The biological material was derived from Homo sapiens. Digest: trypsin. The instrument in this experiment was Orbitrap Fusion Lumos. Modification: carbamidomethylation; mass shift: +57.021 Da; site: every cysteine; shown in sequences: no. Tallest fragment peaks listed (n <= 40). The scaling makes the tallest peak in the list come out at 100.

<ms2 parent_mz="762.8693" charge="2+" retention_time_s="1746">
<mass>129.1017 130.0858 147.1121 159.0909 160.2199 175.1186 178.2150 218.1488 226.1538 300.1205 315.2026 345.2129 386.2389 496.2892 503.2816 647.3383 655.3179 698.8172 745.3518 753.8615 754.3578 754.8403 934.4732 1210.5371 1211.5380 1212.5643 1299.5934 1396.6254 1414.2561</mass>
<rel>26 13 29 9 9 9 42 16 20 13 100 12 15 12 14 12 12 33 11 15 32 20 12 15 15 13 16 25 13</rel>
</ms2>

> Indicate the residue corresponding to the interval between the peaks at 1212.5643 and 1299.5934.
They sit 87.0291 apart, and that matches serine (S) (residue mass 87.0320).

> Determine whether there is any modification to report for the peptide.
No reportable modification.

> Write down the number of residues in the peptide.
Peptide length = 14 residues.

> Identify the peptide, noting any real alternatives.
KPSDYTWSSSAPAK
Match probability: 99%

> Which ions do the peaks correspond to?
129.1017 y1-H2O+ | 130.0858 y1-NH3+ | 147.1121 y1+ | 159.0909 Imm-W | 218.1488 y2+ | 226.1538 b2+ | 300.1205 PSD internal | 315.2026 y3+ | 386.2389 y4+ | 647.3383 y7+ | 698.8172 y13++ | 753.8615 prec-H2O++ | 754.3578 prec-NH3++ | 934.4732 y9+ | 1210.5371 b11+ | 1211.5380 b11+ 13C | 1212.5643 y11+ | 1299.5934 y12+ | 1396.6254 y13+

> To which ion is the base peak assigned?
The ion at m/z 315.2026 is y3+, corresponding to the last 3 residues (PAK), charge 1+.

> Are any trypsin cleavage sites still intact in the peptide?
Count: 0.